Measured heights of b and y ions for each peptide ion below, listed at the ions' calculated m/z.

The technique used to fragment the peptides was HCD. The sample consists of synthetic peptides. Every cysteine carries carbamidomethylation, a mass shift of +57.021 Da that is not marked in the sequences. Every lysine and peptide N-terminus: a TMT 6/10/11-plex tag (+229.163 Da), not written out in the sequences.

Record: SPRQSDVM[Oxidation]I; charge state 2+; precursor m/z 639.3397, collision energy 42
132.102, 3% (y1)
279.137, 3% (y2)
317.202, 12% (b1)
349.711, 2% (b4++)
393.227, 3% (b5++)
450.740, 100% (b6++)
500.275, 11% (b7++)
570.356, 3% (b3)
573.792, 3% (b8++)
900.474, 11% (b6)
999.542, 2% (b7)

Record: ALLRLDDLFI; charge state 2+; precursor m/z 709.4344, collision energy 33
132.102, 2% (y1)
279.170, 13% (y2)
301.207, 5% (b1)
398.784, 1% (b5++)
414.291, 4% (b2)
456.297, 37% (b6++)
513.811, 100% (b7++)
527.375, 3% (b3)
570.353, 22% (b8++)
643.887, 43% (b9++)
1004.578, 1% (y8)
1026.615, 3% (b7)
1117.662, 2% (y9)
1139.699, 3% (b8)
1286.767, 1% (b9)

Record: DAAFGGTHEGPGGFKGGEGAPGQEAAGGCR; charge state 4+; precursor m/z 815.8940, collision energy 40
175.119, 13% (y1)
296.137, 1% (y6++)
335.150, 3% (y2)
345.197, 17% (b1)
392.171, 4% (y3)
416.234, 18% (b2)
449.193, 16% (y4)
487.271, 46% (b3)
493.748, 32% (b8++)
501.725, 6% (y10++)
520.230, 17% (y5)
537.243, 1% (y11++)
558.270, 29% (b9++)
586.780, 21% (b10++)
591.267, 34% (y6)
629.997, 1% (b15+++)
634.340, 30% (b4)
663.817, 3% (b12++)
668.011, 1% (b17+++)
691.361, 25% (b5)
711.025, 2% (b18+++)
720.309, 17% (y7)
730.032, 6% (b19+++)
748.383, 59% (b6)
753.711, 6% (b20+++)
765.862, 1% (b14++)
804.715, 2% (y23+++)
805.069, 5% (b22+++)
847.756, 1% (b23+++)
848.368, 8% (y8)
849.430, 100% (b7)
865.926, 10% (y16++)
905.389, 22% (y9)
914.449, 1% (b25+++)
939.460, 6% (y17++)
944.491, 2% (b15++)
967.971, 10% (y18++)
986.489, 9% (b8)
996.481, 11% (y19++)
1001.513, 2% (b17++)
1002.442, 65% (y10)
1029.486, 2% (b29+++)
1045.008, 33% (y20++)
1066.034, 3% (b18++)
1073.519, 66% (y21++)
1094.545, 4% (b19++)
1115.532, 7% (b9)
1130.063, 7% (b20++)
1130.501, 26% (y12)
1138.040, 19% (y22++)
1172.553, 4% (b10)
1206.569, 2% (y23++)
1259.543, 4% (y13)
1316.565, 6% (y14)
1373.586, 18% (y15)
1730.844, 1% (y16)

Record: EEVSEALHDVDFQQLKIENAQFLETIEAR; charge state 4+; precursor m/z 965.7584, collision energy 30
246.156, 18% (y2)
562.793, 36% (b8++)
589.330, 9% (y5)
620.306, 100% (b9++)
669.841, 36% (b10++)
718.373, 18% (y6)
727.354, 64% (b11++)
776.414, 27% (b16+++)
800.888, 18% (b12++)
803.398, 27% (b5)
814.109, 18% (b17+++)
831.457, 18% (y7)
857.123, 18% (b18+++)
864.918, 18% (b13++)
874.436, 45% (b6)
895.138, 18% (b19+++)
918.817, 18% (b20+++)
928.947, 18% (b14++)
946.028, 27% (y14++)
958.505, 36% (y22+++)
978.525, 18% (y8)
985.489, 9% (b15++)
987.520, 73% (b7)
1002.570, 18% (y15++)
1010.526, 18% (b22+++)
1066.599, 18% (y16++)
1106.584, 18% (y9)
1130.629, 18% (y17++)
1177.621, 9% (y10)
1204.163, 45% (y18++)
1261.676, 55% (y19++)
1291.664, 18% (y11)
1311.210, 45% (y20++)
1368.724, 55% (y21++)
1420.707, 9% (y12)
1437.253, 18% (y22++)

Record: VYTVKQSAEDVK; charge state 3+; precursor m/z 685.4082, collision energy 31
329.239, 62% (b1)
376.276, 78% (y1)
475.344, 100% (y2)
492.302, 19% (b2)
525.342, 44% (b5++)
589.371, 19% (b6++)
590.371, 34% (y3)
593.350, 12% (b3)
632.887, 19% (b7++)
668.405, 31% (b8++)
681.903, 38% (y8++)
692.418, 12% (b4)
719.414, 25% (y4)
731.438, 19% (y9++)
732.927, 22% (b9++)
781.961, 25% (y10++)
790.451, 97% (y5)
839.974, 12% (b11++)
863.493, 53% (y11++)
877.483, 22% (y6)

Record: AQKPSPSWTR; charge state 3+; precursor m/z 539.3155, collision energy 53
175.119, 100% (y1)
276.167, 15% (y2)
301.207, 73% (b1)
393.766, 48% (b3++)
429.266, 56% (b2)
462.246, 8% (y3)
485.808, 27% (b5++)
549.278, 7% (y4)
577.850, 3% (b7++)
646.331, 17% (y5)
733.363, 6% (y6)
786.524, 4% (b3)
830.416, 22% (y7)

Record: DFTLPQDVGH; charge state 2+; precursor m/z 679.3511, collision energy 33
156.077, 72% (y1)
213.098, 72% (y2)
312.167, 18% (y3)
345.197, 11% (b1)
427.194, 9% (y4)
492.266, 8% (b2)
593.313, 38% (b3)
652.305, 19% (y6)
706.397, 100% (b4)
803.450, 2% (b5)
931.509, 7% (b6)
1046.536, 55% (b7)
1145.604, 13% (b8)
1202.625, 19% (b9)

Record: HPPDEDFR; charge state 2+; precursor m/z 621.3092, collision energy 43
175.119, 20% (y1)
322.187, 100% (y2)
338.684, 2% (b4++)
367.229, 31% (b1)
437.214, 5% (y3)
460.719, 2% (b6++)
464.282, 1% (b2)
566.257, 12% (y4)
676.362, 2% (b4)
681.284, 4% (y5)
778.337, 6% (y6)
875.389, 17% (y7)
920.431, 1% (b6)